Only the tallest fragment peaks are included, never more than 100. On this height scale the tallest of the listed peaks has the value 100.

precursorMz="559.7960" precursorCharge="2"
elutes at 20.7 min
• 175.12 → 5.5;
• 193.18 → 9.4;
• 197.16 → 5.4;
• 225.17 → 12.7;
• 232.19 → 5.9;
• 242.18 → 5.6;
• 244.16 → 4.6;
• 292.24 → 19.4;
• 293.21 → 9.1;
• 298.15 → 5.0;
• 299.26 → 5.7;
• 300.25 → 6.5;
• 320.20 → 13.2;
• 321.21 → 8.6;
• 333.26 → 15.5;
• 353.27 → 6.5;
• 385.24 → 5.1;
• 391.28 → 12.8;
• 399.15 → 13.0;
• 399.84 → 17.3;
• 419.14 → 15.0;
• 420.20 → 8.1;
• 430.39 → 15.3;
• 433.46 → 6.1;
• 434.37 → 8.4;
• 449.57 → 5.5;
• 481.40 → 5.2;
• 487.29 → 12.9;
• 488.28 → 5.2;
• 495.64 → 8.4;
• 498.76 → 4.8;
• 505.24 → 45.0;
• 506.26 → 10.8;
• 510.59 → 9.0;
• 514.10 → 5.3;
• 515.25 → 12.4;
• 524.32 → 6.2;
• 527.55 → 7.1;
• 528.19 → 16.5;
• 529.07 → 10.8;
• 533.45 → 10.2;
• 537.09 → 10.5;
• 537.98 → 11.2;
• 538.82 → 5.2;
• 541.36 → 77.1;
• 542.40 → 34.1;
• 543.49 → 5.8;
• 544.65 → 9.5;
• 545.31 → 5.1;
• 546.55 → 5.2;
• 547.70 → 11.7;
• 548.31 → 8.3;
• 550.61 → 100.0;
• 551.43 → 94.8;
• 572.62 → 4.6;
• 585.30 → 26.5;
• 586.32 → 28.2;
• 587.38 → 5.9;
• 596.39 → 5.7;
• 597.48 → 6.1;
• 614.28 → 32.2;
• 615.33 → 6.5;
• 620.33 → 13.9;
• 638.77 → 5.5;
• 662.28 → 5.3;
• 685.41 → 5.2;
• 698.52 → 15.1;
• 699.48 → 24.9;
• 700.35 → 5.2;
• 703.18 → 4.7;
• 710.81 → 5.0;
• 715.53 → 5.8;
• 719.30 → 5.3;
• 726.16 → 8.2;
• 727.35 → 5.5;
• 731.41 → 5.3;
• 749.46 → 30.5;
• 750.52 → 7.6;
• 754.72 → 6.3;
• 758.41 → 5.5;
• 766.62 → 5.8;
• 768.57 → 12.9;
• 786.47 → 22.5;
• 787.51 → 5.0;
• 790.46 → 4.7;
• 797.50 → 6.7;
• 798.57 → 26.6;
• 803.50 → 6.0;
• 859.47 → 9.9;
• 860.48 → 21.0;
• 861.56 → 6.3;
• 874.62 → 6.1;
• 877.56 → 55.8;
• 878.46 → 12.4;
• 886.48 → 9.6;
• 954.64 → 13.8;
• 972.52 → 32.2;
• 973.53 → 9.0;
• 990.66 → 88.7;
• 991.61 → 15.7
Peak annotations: 333.26 = y2, 434.37 = y3, 505.24 = y4, 620.33 = y5, 749.46 = y6, 877.56 = y7, 990.66 = y8, 242.18 = b2, 614.28 = b5, 685.41 = b6, 786.47 = b7, 972.52 = b8, 731.41 = y6-H2O, 859.47 = y7-H2O, 860.48 = y7-NH3, 225.17 = b2-NH3, 353.27 = b3-NH3, 481.40 = b4-H2O, 596.39 = b5-H2O, 597.48 = b5-NH3, 768.57 = b7-H2O, 954.64 = b8-H2O, 550.61 = p-H2O++, 506.26 = y4 M+1, 615.33 = b5 M+1, 750.52 = y6 M+1, 787.51 = b7 M+1, 861.56 = y7-NH3 M+1, 878.46 = y7 M+1, 973.53 = b8 M+1, 991.61 = y8 M+1
Possible sequences: {"KLQEDATWK": 0.99}
Theoretical neutral mass: 1117.5768 Da; Bond coverage: 8 of 8; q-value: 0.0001; From protein: Ferrichrome ABC transporter lipoprotein (NWMN_2078, A0A0H3K9U6); Residues: 276-284; Taxon: Staphylococcus aureus; Precursor neutral mass: 1117.577 Da

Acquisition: The sample was prepared from Staphylococcus aureus subsp. aureus str. Newman. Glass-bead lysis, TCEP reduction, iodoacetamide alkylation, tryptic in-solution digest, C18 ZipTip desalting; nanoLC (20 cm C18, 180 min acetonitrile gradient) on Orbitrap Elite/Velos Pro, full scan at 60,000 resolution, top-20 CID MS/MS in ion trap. Sample conditions: strain: Newman; material: cells; medium: chemically defined medium without methionine; treatment: methionine addition after methionine deprivation; dose: 10 mM methionine; time: 240 min after methionine addition; method: Orbitrap Elite, label-free. The digesting enzyme was trypsin. Fragmentation was done with CID. Expect fragment mass errors of up to 0.5 m/z.